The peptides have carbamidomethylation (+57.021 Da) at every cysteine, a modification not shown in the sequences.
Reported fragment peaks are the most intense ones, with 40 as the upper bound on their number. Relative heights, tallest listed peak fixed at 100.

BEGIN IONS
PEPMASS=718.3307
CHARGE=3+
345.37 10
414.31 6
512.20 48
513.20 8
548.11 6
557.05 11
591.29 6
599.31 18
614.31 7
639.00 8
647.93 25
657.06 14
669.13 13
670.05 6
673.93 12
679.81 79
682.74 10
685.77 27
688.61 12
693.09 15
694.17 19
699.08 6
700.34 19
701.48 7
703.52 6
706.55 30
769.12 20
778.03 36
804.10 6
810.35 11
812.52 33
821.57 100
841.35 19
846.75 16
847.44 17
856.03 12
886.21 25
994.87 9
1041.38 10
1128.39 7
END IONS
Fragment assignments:
512.20: y4
599.31: y5
841.35: y7
1041.38: y9
1128.39: y10
810.35: b7
557.05: b10++
657.06: b12++
778.03: b14++
821.57: b15++
414.31: y4-H3PO4
614.31: y6-H3PO4
591.29: b11-H2O++
812.52: b15-H2O++
856.03: b16-H3PO4++
994.87: b18-H2O++
647.93: b12-H2O++ or y18-H3PO4+++
685.77: parent-H3PO4+++
Sequence: NHTSEIQSQSSLEISS[Phospho]PTK
Probability correct: 45%
Close rivals: NHTSEIQSQSSLELSS[Phospho]PTK, probability 40%; NHTSEIQSQSSLEISSPT[Phospho]K, probability 10%
Precursor neutral mass: 2151.970 Da

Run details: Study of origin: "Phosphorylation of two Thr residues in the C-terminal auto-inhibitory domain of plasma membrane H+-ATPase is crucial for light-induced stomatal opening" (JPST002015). Organism of origin: Arabidopsis thaliana. Guard cell protoplasts stopped with TCA; urea lysis, reduction/alkylation, Lys-C/trypsin digestion, phosphopeptide enrichment by HAMMOC (lactic acid-modified titania); nanoLC-MS/MS on C18, LTQ-Orbitrap, DDA top-10. Sample details: material: guard cell protoplasts; extract: phosphopeptides (HAMMOC enrichment). The sample was digested using trypsin. Measured on LTQ Orbitrap. The fragment scans are low resolution (about ±0.5 m/z).